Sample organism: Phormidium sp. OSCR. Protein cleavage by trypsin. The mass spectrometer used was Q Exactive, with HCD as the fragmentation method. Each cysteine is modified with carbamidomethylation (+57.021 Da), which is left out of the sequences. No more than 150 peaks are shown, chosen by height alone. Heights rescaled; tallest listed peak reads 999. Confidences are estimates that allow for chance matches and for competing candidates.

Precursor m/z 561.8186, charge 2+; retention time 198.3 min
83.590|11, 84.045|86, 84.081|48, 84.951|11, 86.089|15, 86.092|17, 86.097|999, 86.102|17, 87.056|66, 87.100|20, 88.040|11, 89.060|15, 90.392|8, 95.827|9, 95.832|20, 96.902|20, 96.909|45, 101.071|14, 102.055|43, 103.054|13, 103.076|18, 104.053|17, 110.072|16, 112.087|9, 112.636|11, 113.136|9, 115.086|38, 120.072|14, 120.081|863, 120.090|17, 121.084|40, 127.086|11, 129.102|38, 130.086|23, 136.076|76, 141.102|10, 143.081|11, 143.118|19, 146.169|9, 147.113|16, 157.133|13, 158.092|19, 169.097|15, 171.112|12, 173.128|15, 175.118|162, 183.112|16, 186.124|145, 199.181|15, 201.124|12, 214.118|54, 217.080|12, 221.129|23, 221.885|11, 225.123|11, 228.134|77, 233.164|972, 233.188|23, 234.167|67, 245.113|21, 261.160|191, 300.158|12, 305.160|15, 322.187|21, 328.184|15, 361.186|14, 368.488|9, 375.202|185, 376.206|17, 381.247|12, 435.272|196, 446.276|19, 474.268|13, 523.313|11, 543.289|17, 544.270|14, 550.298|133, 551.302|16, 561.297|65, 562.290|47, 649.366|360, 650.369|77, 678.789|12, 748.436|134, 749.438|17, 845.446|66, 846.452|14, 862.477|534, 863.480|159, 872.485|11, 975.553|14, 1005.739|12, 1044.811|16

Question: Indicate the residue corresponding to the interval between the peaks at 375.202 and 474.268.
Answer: A residue mass of 99.068, that of valine (V), matches the observed gap of 99.066.

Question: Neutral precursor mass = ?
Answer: Computed: 1121.623 Da. Method: (m/z − 1.00728) × 2.

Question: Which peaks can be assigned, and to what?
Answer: 175.118 y1; 322.187 y2; 435.272 y3; 550.298 y4; 649.366 y5; 748.436 y6; 862.477 y7; 975.553 y8; 261.160 b2; 375.202 b3; 474.268 b4; 158.092 y1-NH3; 305.160 y2-NH3; 845.446 y7-NH3; 233.164 a2; 446.276 a4; 186.124 internal NV-CO; 214.118 internal NV; 228.134 internal IN; 328.184 internal VDL; 86.097 immonium L/I; 87.056 immonium N; 88.040 immonium D; 112.087 immonium R-NH3; 120.081 immonium F; 87.100 immonium L/I isotope; 121.084 immonium F isotope; 234.167 a2 isotope; 376.206 b3 isotope; 551.302 y4 isotope; 650.369 y5 isotope; 749.438 y6 isotope; 846.452 y7-NH3 isotope; 863.480 y7 isotope

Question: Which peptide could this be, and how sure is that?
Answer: FINVVDLFR [0.99]

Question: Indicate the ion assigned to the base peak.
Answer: The annotation at m/z 86.097 is immonium L/I, which stands for the immonium ion of leucine or isoleucine.

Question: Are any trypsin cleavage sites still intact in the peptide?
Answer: None.

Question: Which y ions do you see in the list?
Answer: y1, y2, y3, y4, y5, y6, y7 and y8.

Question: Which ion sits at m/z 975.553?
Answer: The ion observed at m/z 975.553 is y8. It represents the last 8 residues (INVVDLFR), charge 1+.